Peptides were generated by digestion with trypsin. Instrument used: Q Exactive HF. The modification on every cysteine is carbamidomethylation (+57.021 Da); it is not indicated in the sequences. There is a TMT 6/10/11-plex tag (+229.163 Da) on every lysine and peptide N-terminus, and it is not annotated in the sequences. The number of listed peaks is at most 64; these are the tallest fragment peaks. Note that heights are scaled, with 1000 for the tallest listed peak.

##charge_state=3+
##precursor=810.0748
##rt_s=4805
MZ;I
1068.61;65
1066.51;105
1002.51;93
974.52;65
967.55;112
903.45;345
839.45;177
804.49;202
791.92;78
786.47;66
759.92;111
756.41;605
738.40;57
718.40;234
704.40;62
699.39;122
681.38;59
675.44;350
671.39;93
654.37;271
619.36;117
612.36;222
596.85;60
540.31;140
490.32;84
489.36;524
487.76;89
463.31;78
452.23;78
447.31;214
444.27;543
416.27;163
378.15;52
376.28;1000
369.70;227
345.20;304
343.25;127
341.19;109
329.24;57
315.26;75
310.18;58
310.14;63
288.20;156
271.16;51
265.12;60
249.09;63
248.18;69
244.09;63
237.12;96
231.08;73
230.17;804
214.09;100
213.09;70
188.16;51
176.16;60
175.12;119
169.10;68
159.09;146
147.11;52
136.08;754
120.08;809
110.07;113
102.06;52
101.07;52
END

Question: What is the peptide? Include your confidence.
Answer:
* DVPASGM(+15.99)YFM(+15.99)TYEWLK, very high

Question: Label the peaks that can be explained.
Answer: Imm-E at 102.06 | Imm-F at 120.08 | Imm-Y at 136.08 | Imm-W at 159.09 | internal PA at 169.10 | whole tag at 230.17 | internal M(+15.99)T-H2O at 231.08 | internal TY-CO at 237.12 | internal M(+15.99)T at 249.09 | internal TY at 265.12 | b1 at 345.20 | y1 at 376.28 | a2 at 416.27 | b2 at 444.27 | y2 at 489.36 | b4 at 612.36 | a5 at 671.39 | y3 at 675.44 | b5-H2O at 681.38 | b5 at 699.39 | b6-H2O at 738.40 | b6 at 756.41 | y4-H2O at 786.47 | y4 at 804.49 | b7-CH4SO at 839.45 | b7 at 903.45 | y5 at 967.55 | b8-CH4SO at 1002.51 | b8 at 1066.51

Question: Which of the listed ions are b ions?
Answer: b1, b2, b4, b5, b6, b7 and b8.

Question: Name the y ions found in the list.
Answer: y1, y2, y3, y4 and y5.